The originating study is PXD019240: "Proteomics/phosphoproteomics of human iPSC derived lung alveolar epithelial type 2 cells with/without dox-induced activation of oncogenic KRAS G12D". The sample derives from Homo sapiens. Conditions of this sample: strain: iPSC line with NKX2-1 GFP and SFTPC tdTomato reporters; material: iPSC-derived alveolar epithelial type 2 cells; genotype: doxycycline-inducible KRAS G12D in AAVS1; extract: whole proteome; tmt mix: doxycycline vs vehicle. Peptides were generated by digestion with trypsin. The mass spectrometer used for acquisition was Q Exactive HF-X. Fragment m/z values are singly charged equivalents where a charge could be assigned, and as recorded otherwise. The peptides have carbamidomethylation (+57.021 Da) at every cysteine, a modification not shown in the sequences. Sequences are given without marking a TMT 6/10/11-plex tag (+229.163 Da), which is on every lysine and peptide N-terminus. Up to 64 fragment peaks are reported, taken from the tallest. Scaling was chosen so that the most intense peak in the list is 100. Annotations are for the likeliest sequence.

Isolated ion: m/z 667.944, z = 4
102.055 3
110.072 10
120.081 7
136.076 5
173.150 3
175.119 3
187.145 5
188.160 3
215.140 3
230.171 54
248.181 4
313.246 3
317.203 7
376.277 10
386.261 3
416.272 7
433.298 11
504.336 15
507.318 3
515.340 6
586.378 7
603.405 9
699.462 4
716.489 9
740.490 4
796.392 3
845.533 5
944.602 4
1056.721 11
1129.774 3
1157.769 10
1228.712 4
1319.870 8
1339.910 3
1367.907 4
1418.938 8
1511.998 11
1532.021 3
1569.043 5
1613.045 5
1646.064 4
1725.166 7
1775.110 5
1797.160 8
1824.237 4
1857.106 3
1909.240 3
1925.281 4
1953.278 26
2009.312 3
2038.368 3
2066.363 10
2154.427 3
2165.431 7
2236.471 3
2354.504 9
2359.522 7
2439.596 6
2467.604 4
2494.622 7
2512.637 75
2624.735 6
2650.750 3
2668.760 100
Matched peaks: {"imm(E)": 102.055, "intact tag": 230.171, "b1": 317.203, "y1": 376.277, "b2": 416.272, "y2": 433.298, "y3": 504.336, "b3": 515.340, "b4": 586.378, "y4": 603.405, "b5": 699.462, "y5": 716.489, "y6": 845.533, "y7": 944.602, "b6": 1056.721, "a7": 1129.774, "b7": 1157.769, "a9": 1339.910, "b9": 1367.907, "y10": 1511.998, "y11": 1613.045, "b10": 1725.166, "b11": 1824.237, "a12": 1925.281, "b12": 1953.278, "a13": 2038.368, "b13": 2066.363, "y14": 2154.427, "b14": 2165.431, "b15": 2236.471, "precursor": 2668.760}
Matches: {"SVVALKTPIKVELVAGK": "99%"}
Modified residues: only the fixed ones
Chemical formula: C113[13C]16H226N24[15N]4O30
Monoisotopic mass: 2667.7438 Da
Explained intensity: 61%
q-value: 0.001
Protein's organism: Homo sapiens
Order not fixed by the main ion series: P8-I9